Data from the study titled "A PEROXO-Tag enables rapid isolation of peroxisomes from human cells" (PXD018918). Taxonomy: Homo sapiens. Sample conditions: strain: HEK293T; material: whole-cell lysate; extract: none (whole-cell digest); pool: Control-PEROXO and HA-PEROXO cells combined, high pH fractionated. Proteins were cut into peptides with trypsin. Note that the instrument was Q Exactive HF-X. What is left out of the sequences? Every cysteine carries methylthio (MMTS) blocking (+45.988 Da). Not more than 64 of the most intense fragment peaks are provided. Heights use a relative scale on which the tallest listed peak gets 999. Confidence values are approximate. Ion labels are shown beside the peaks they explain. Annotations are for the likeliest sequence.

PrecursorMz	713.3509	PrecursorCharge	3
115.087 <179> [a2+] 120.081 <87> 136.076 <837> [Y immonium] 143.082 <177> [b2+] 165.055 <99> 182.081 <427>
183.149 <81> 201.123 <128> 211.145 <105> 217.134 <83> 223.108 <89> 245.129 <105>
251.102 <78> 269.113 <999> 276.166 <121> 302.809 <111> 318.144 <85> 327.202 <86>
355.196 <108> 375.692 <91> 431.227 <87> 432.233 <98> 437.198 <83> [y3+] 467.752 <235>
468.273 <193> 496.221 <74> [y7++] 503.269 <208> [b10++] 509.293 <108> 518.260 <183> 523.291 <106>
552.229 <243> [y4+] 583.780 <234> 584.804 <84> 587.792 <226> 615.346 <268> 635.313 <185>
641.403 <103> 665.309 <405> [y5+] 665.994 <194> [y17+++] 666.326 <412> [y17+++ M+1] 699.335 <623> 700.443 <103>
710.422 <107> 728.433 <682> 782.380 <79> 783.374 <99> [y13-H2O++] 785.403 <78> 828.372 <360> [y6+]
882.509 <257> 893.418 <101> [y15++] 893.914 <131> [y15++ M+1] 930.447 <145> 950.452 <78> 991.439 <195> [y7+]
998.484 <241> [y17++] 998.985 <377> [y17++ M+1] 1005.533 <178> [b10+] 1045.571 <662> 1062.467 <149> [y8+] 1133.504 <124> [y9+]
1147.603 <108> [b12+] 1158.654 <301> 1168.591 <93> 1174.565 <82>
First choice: AAPLDSIHSLAAYYIDCIR
Assignment confidence: 0.99
Modifications: only the fixed ones; Precursor mass error: -1.3 ppm; Matched intensity: 37%; Cleavages seen: 9 of 18; Measured neutral mass: 2137.031 Da; Stretches of unproven order: P3-L4, D5-L10, C17-R19